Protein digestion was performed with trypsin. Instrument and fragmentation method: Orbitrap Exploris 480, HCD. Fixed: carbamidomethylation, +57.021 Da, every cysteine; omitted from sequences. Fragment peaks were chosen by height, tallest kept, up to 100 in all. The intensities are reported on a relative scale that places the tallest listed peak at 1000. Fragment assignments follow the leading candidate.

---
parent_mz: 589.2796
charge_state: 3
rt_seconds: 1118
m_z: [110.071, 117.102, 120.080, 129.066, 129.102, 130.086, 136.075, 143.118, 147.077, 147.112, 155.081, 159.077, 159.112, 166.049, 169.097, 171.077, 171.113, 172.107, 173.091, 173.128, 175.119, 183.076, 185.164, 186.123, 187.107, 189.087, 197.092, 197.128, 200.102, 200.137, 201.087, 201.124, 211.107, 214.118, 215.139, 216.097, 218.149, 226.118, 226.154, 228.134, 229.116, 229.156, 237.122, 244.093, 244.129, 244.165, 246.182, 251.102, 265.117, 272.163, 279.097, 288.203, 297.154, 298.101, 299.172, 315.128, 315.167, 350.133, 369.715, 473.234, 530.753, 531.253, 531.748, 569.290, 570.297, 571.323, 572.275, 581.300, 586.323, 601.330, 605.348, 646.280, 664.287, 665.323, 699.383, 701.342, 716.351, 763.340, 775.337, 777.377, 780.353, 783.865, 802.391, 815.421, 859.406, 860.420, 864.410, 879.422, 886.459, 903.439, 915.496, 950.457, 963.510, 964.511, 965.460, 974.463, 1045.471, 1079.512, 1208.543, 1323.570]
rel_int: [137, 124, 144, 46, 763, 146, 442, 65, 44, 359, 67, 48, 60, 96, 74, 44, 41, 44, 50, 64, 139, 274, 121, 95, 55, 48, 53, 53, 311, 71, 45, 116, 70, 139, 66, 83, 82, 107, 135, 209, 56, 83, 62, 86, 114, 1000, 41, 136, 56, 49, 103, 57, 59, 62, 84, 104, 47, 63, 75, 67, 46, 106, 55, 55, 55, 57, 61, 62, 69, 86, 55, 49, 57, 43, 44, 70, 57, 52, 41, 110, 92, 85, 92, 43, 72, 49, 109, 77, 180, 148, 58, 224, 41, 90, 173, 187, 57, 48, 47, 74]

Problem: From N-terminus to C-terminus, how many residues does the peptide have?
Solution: 16 residues long.

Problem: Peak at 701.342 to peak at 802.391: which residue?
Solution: The residue mass of threonine (T) is 101.048, which matches the gap of 101.049.

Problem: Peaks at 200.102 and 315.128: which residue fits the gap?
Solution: The residue mass of aspartate (D) is 115.027, which matches the gap of 115.026.

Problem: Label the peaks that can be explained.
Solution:
  147.112 y1 +K
  244.165 y2 +P
  473.234 y4 +ND
  237.122 y4^2+
  586.323 y5 +I
  701.342 y6 +D
  802.391 y7 +T
  903.439 y8 +T
  783.865 y14^2+
  200.102 b2 +AQ
  315.128 b3 +D
  129.102 y1-H2O
  130.086 y1-NH3
  226.154 y2-H2O
  569.290 y5-NH3
  183.076 b2-NH3
  298.101 b3-NH3
  172.107 a2
  315.167 int(ADK)
  350.133 int(DYA)
  136.075 immonium Y

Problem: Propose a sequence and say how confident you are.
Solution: AQDYADKATTDINDPK, 99%

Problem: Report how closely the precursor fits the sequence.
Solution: The computed m/z is 589.2795; the error is therefore +0.2 ppm.